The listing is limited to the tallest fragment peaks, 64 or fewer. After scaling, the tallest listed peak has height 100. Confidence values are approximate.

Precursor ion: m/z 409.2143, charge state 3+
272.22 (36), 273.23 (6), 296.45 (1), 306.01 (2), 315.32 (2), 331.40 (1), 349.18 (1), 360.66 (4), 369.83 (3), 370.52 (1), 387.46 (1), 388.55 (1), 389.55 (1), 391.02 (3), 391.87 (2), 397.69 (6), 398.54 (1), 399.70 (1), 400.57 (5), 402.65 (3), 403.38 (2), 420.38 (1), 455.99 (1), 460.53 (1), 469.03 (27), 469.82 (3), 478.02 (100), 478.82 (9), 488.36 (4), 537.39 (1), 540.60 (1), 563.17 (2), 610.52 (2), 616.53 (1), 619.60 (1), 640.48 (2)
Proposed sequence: TGRPPTQTDPR
Conf.: high, 99%
Mods: none | Molecular formula: C50H84N18O18 | Share of listed intensity explained: 72% | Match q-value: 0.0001 | Neutral mass: 1224.621 Da
Identified fragments:
272.22 36 y2
273.23 6 unassigned
296.45 1 unassigned
306.01 2 b6++
315.32 2 b3
331.40 1 unassigned
349.18 1 unassigned
360.66 4 unassigned
369.83 3 unassigned
370.52 1 unassigned
387.46 1 unassigned
388.55 1 unassigned
389.55 1 unassigned
391.02 3 unassigned
391.87 2 unassigned
397.69 6 unassigned
398.54 1 unassigned
399.70 1 unassigned
400.57 5 unassigned
402.65 3 unassigned
403.38 2 unassigned
420.38 1 unassigned
455.99 1 unassigned
460.53 1 unassigned
469.03 27 b9-H2O++
469.82 3 unassigned
478.02 100 b9++
478.82 9 unassigned
488.36 4 y4
537.39 1 unassigned
540.60 1 unassigned
563.17 2 y10++
610.52 2 unassigned
616.53 1 unassigned
619.60 1 unassigned
640.48 2 unassigned

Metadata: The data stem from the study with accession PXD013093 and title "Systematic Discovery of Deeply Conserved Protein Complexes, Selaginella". The sample was prepared from Selaginella moellendorffii. The sample: run type: fraction series; material: green tissue; extract: native protein extract, size exclusion chromatography; fraction: SEC fraction 20. Proteins were subjected to digestion with trypsin. Mass spectrometer used: Orbitrap Fusion Lumos. Fragment masses are of low resolution, good to about 0.5 m/z.